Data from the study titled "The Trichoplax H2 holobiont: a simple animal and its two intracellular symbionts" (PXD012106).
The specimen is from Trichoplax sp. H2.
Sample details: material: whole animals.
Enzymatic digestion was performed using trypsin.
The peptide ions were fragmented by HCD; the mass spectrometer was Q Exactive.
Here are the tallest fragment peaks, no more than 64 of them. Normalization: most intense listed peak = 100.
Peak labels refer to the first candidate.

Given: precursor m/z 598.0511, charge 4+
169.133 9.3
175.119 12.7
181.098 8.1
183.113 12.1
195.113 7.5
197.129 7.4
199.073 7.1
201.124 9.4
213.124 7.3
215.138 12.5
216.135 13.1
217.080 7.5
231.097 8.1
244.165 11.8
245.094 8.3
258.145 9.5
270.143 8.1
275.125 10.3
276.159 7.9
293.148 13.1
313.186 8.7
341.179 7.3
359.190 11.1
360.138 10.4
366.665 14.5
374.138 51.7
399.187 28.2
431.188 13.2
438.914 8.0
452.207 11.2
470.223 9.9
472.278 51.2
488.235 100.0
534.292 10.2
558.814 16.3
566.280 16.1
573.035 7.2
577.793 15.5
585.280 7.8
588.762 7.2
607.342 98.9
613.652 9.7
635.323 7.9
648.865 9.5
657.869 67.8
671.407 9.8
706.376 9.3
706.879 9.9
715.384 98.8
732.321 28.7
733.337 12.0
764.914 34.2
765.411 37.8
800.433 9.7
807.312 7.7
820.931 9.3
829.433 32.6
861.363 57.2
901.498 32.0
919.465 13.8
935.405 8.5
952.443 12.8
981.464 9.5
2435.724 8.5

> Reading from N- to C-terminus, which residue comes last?
Lysine, K.

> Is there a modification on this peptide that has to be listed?
Yep: oxidation on M6.

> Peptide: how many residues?
21 amino acid residues.

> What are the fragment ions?
y(2)+: 276.16
y(4)+: 472.28
y(6)+: 671.41
y(8)+: 901.50
y(10)++: 558.81
y(11)++: 607.34
y(12)++: 657.87
y(12)+++: 438.91
y(13)++: 715.38
y(14)++: 764.91
y(15)++: 829.43
b(3)+: 359.19
b(4)+: 488.24
b(5)+: 585.28
b(5)++: 293.15
b(6)+: 732.32
b(6)++: 366.67
b(7)+: 861.36
b(7)++: 431.19
b(10)++: 588.76
y(2)-H2O+: 258.15
y(12)-H2O++: 648.87
y(13)-H2O++: 706.38
y(13)-NH3++: 706.88
y(15)-NH3++: 820.93
b(2)-NH3+: 213.12
b(3)-H2O+: 341.18
b(4)-H2O+: 470.22
PV-CO internal: 169.13
PV internal: 197.13
DT-H2O internal: 199.07
SK internal: 216.14
DT internal: 217.08
TE internal: 231.10
PM[+15.9949] internal: 245.09
PSK internal: 313.19
TEE internal: 360.14
EPM[+15.9949] internal: 374.14
y(14)++ isotope: 765.41

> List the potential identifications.
KTEEPM[+15.9949]EVDTPSKTEAKPVEK - secure, 99%